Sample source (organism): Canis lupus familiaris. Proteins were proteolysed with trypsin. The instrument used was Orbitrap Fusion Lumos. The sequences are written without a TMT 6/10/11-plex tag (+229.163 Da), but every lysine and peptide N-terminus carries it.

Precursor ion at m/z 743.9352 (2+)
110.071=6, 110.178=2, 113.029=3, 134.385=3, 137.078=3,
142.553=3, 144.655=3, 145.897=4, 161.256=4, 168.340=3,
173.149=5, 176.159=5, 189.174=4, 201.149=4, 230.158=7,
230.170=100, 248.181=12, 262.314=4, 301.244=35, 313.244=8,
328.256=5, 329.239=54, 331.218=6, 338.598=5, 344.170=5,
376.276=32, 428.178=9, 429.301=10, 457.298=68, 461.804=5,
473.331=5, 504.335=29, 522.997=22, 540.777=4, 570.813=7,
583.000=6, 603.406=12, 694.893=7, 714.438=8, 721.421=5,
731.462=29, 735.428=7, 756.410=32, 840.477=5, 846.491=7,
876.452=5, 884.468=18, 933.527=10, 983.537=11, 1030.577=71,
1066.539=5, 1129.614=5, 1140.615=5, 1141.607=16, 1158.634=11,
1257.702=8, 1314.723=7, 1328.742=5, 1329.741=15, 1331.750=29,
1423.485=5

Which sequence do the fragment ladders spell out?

Given a precursor m/z of 743.9352 and a charge of 2+, the neutral mass equals 1485.856 Da.

The y series is read from the C-terminus and starts from water plus a proton (19.018):
y1 376.276: +357.258 = K(+229.16)
y2 504.335: +128.059 = Q
y3 603.406: +99.071 = V
y4 731.462: +128.056 = Q
y5 846.491: +115.029 = D
y6 933.527: +87.036 = S
y7 1030.577: +97.050 = P
y8 1158.634: +128.057 = Q
From the last y ion to the whole peptide (MH+): 328.23 = V with the terminal +229.16

The b ions, taken from the N-terminus, build up from a proton (1.007):
b1 329.239: +328.232 = V with the terminal +229.16
b2 457.298: +128.059 = Q
b ion 756.410: +299.112 = a gap of unknown composition
b ion 884.468: +128.058 = Q
b ion 983.537: +99.069 = V
From the end of the b ladder to the whole peptide (MH+, less water): 485.32 = a gap that could be K(+229.16) + Q

It matches VQPSDQVQK, which is 1485.856 Da by calculation.

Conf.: 99%
Annotation: 376.276: y1 +K; 504.335: y2 +Q; 603.406: y3 +V; 731.462: y4 +Q; 846.491: y5 +D; 933.527: y6 +S; 1030.577: y7 +P; 1158.634: y8 +Q; 329.239: b1 +V; 457.298: b2 +Q; 756.410: b5 +PSD; 884.468: b6 +Q; 983.537: b7 +V; 714.438: y4-NH3; 1140.615: y8-H2O; 1141.607: y8-NH3; 570.813: y8-H2O++; 301.244: a1; 429.301: a2; 735.428: prec-NH3++; 428.178: int(QPSD); 230.170: cleaved tag